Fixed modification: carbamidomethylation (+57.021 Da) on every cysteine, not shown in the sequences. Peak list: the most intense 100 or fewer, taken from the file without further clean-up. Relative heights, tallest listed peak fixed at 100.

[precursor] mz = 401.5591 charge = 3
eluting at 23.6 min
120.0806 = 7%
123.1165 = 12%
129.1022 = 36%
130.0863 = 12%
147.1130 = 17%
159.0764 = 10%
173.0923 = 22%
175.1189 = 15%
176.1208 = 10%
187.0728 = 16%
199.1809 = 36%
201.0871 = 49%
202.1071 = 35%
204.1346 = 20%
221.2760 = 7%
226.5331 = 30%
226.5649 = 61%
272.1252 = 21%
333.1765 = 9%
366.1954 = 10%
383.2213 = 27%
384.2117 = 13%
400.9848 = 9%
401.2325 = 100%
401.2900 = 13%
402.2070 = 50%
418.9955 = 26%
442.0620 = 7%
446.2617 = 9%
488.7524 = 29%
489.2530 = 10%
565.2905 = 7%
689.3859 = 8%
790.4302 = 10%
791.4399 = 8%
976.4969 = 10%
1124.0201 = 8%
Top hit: LIGETKDIEGK
How sure: 99%
Modified residues: none
Explained intensity: 28%
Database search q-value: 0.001
Protein: Probable glycine dehydrogenase (decarboxylating) subunit 1 (gcvPA, A0A1M7SI17)
Precursor neutral mass: 1201.655 Da
Residues the ladder does not order: G3-E4, K6-D7
Matched peaks: 129.1022 y1-H2O; 199.1809 a2; 488.7524 y9 2+; 204.1346 y2; 147.1130 y1; 130.0863 y1-NH3; 489.2530 y9 2+ 13C; 790.4302 y7; 976.4969 y9; 333.1765 y3; 446.2617 y4; 791.4399 y7 13C; 689.3859 y6

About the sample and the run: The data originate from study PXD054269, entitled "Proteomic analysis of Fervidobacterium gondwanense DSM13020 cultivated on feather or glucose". Taxon: Fervidobacterium gondwanense DSM 13020. The sample: strain: DSM 13020; genome: CP126501. For digestion, trypsin was used. Source instrument: Orbitrap Exploris 480.